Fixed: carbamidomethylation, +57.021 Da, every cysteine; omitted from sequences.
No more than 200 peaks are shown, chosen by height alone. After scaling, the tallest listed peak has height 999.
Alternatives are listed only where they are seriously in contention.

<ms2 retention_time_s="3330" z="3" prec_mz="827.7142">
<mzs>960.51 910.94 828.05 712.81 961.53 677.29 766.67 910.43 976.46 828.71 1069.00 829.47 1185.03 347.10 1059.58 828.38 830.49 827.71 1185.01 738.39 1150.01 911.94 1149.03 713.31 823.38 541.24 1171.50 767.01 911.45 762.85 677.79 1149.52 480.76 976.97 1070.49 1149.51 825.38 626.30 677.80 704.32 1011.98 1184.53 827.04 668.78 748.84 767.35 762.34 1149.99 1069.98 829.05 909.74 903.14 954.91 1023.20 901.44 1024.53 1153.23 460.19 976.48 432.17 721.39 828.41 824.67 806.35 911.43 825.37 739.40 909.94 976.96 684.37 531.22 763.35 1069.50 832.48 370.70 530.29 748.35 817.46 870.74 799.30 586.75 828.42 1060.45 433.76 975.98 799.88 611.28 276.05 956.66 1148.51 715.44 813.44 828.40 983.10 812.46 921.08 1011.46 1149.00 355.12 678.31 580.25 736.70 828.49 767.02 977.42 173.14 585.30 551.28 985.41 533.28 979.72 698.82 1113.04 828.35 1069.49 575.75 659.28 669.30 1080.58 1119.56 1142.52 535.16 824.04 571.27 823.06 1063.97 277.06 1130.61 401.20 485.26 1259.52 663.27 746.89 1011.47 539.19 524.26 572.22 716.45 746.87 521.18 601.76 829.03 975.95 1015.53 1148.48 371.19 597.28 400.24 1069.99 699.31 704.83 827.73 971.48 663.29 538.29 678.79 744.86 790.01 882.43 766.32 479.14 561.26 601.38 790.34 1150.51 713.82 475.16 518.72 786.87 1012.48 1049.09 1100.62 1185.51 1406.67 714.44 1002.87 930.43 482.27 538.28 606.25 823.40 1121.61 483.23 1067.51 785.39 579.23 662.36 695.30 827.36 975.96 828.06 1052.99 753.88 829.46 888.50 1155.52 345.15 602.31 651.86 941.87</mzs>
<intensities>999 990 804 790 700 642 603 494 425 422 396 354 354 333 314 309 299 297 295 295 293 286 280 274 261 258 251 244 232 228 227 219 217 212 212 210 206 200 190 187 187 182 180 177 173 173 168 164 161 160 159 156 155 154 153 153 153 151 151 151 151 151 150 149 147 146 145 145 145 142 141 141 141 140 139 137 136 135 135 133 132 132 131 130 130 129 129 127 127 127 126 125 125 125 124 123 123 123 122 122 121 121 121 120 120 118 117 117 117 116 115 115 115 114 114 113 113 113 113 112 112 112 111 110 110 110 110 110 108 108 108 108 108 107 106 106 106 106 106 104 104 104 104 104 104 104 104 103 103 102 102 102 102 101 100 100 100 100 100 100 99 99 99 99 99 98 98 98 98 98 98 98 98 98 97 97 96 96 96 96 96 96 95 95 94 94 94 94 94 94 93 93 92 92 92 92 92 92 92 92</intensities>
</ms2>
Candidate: IACDAMGINEDIYNYLSHPQ(deam)R
Certainty: toss-up
Lower-ranked matches: none
Neutral mass: 2480.121 Da
Fragment matches:
460.19  b4
531.22  b5
538.28  y4
738.39  y6
739.40  y6 13C
790.01  y20+++
790.34  y20+++ 13C
825.38  y13++
827.71  prec+++
828.05  prec+++ 13C
828.38  prec+++ 13C2
901.44  y7
910.43  y15++
910.94  y15++ 13C
911.45  y15++ 13C2
975.96  y16++
1011.46  y17++
1069.00  y18++
1069.49  y18++ 13C
1069.50  y18++ 13C
1069.99  y18++ 13C2
1070.49  y18++ 13C3
1149.03  y19++
1149.52  y19++ 13C
1184.53  y20++
1185.03  y20++ 13C
1406.67  y11

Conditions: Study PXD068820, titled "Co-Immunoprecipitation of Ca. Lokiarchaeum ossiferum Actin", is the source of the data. The sample is from Candidatus Lokiarchaeum ossiferum. Mild formaldehyde crosslinking, detergent lysis, anti-Lokiactin or IgG magnetic-bead IP; on-bead LysC/trypsin digestion, C18 StageTips; nanoLC (Aurora C18, 60 min gradient) on timsTOF HT in DDA-PASEF mode; FragPipe label-free quantification. Recorded for this sample: material: formaldehyde-crosslinked cell lysate; treatment: IgG beads (control); extract: immunoprecipitation, on-bead digest. Protein digestion was performed with trypsin. For these measurements the instrument was timsTOF HT.